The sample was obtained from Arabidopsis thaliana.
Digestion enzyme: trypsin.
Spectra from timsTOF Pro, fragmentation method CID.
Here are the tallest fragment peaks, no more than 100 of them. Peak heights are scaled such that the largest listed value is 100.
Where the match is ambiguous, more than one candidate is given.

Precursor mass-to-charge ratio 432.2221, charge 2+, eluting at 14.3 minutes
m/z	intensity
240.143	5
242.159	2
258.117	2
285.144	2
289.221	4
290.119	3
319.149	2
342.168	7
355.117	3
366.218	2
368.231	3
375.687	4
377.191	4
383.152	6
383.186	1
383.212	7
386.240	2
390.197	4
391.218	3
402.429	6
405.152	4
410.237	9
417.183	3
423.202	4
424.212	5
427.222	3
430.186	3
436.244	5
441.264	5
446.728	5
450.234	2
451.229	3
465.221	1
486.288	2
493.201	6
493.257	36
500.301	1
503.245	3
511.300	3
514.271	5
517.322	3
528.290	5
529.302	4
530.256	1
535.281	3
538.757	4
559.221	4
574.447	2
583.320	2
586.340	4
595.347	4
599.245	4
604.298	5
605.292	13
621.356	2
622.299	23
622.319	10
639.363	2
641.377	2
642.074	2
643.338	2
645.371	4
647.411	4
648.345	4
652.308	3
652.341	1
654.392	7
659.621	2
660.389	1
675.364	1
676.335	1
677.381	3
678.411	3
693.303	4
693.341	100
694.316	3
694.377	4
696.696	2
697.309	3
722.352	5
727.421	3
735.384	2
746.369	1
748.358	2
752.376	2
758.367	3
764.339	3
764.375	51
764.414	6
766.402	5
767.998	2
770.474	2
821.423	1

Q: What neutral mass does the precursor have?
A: Taking the proton mass 1.00728 off the m/z and then multiplying by 2 gives 862.430 Da.

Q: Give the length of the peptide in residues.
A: 8 residues long.

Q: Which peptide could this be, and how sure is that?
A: VAAEGFNR 0.90

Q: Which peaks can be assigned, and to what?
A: 693.341: y6, 764.375: y7, 493.257: y4, 622.299: y5, 746.369: y7-H2O

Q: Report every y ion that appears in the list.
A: y4, y5, y6 and y7.

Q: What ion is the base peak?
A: Assignment for m/z 693.341: y6, i.e. the last 6 residues (AEGFNR), charge 1+.

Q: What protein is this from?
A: (thale cress) hypothetical protein (AT9943_LOCUS20275, A0A7G2FAW0), residues 1344 to 1351 (other genes whose proteins hold it: 4).